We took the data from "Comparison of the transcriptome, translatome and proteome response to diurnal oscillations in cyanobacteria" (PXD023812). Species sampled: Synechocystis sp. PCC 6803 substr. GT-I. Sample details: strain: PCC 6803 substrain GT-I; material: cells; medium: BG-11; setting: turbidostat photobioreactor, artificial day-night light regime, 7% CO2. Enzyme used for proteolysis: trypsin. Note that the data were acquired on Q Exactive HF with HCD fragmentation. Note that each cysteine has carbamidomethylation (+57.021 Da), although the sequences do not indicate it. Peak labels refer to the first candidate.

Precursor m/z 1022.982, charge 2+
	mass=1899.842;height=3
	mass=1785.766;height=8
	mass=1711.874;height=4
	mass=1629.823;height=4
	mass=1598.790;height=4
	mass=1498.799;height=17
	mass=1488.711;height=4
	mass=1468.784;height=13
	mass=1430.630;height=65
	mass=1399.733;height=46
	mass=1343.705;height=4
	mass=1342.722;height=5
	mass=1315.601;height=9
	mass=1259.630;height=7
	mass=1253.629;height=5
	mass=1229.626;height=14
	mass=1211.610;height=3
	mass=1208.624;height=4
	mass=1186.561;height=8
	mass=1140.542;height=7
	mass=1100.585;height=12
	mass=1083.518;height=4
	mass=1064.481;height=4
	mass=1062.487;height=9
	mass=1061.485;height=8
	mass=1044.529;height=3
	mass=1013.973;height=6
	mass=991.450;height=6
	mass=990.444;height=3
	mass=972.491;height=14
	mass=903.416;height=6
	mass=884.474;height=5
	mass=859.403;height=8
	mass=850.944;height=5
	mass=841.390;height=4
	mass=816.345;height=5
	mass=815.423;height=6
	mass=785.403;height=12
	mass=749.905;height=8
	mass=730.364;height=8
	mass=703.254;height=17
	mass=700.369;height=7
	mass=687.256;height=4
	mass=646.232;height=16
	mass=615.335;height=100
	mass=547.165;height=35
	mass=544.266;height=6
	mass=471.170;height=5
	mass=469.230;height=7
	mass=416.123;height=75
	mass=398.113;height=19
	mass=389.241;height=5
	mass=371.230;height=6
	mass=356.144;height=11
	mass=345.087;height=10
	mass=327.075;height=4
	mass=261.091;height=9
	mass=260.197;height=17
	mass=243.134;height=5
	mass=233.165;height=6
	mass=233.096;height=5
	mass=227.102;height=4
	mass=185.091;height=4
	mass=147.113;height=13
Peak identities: 147.11 y1+ | 260.20 y2+ | 389.24 y3+ | 615.34 y5+ | 730.36 y6+ | 859.40 y7+ | 972.49 y8+ | 1100.59 y9+ | 1229.63 y10+ | 1342.72 y11+ | 1399.73 y12+ | 700.37 y12++ | 1498.80 y13+ | 749.91 y13++ | 815.42 y14++ | 850.94 y15++ | 345.09 b3+ | 416.12 b4+ | 547.17 b5+ | 646.23 b6+ | 703.25 b7+ | 816.35 b8+ | 1186.56 b11+ | 1315.60 b12+ | 1430.63 b13+ | 1785.77 b16+ | 371.23 y3-H2O+ | 841.39 y7-H2O+ | 1211.61 y10-H2O+ | 327.08 b3-H2O+ | 398.11 b4-H2O+ | 1013.97 precursor-H2O++ | 227.10 internal PE | 243.13 internal LE | 356.14 internal PEE | 469.23 internal PEEI | 471.17 internal EDPE
Rank 1: CN(-17.03)SAMVGLEKLEDPEEIK
Match probability: 75%
Observed mass: 2043.949 Da